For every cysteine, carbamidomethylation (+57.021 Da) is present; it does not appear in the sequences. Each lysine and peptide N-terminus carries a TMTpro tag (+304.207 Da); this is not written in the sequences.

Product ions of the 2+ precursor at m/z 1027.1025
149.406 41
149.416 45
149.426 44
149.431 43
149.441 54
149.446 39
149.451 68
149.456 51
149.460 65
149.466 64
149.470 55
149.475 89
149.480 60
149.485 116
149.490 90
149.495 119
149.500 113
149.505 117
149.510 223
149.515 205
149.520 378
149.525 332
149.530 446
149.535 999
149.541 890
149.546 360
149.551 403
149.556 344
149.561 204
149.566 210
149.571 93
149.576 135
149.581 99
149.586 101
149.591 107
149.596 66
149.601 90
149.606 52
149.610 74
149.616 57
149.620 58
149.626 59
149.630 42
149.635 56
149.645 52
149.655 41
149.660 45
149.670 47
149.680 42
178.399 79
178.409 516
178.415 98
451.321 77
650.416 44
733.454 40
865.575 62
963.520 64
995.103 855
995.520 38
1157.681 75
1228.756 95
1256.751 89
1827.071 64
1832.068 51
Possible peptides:
1) QKYEVM[+15.9949]AQK	90%
Chemical formula: C73[13C]21H156N16[15N]6O25S
Precursor error: +2.2 ppm
Matched intensity: 14%
Backbone bonds with an ion: 5 of 8
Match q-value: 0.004
Protein: Keratin, type I cytoskeletal 20 (KRT20, P35900)
Protein's organism: Homo sapiens
Neutral mass: 2052.190 Da
Order not shown by the fragments: Q1-K2, Y3-E4, A7-Q8
Matched peaks:
- 451.321: y1
- 650.416: y3
- 865.575: b2
- 1157.681: b4
- 1256.751: b5
- 733.454: y4-CH4SO
- 1228.756: a5
- 995.103: precursor-CH4SO^2+

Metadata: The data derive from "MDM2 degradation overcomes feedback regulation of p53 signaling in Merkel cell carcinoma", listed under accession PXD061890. Origin (species): Homo sapiens. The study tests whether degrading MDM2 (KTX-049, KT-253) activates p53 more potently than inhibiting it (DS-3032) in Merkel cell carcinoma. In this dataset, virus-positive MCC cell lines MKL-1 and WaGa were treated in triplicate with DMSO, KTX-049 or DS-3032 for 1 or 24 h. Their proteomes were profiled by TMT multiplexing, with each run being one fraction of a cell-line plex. The proteins had been digested by trypsin. Mass spectrometer Orbitrap Fusion Lumos, fragmentation HCD.